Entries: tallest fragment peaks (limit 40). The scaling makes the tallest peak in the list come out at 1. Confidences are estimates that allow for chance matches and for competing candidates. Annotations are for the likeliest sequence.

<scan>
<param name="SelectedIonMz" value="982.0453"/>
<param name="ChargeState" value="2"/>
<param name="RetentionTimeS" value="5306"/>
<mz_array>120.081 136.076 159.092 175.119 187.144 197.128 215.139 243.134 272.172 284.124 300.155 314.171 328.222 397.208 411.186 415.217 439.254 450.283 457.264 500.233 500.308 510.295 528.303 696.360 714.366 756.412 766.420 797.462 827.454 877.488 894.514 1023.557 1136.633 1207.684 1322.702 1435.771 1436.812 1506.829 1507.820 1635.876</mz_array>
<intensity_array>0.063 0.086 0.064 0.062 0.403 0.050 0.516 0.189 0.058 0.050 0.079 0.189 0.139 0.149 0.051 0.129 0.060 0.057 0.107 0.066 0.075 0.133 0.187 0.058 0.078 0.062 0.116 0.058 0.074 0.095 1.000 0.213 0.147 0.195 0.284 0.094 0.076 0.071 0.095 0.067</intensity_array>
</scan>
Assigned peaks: y7 797.46, y8 +P 894.51, y9 +E 1023.56, y10 +I 1136.63, y11 +A 1207.68, y12 +D 1322.70, y13 +I 1435.77, y14 +A 1506.83, y15 +E 1635.88, b2 +TL 215.14, b3 +I 328.22, b4 +E 457.26, b5 +A 528.30, b7 +ID 756.41, b8 +A 827.45, y8-NH3 877.49, b2-H2O 197.13, b4-H2O 439.25, b5-H2O 510.30, a2 187.14, a5 500.31, int. IE 243.13, int. AID 300.16, int. IEA 314.17, int. PPVR 450.28, y14 M+1 1507.82
Shortlist:
#1 TLIEAIDAIEPPVRPSNK (0.50)
#2 TLLEAIDAIEPPVRPSNK (0.50)
The I/L forms fit the peaks equally well.

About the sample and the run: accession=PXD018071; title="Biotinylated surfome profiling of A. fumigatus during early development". Biological source: Aspergillus fumigatus CEA10. Enzyme used for proteolysis: trypsin. Run on Q Exactive HF.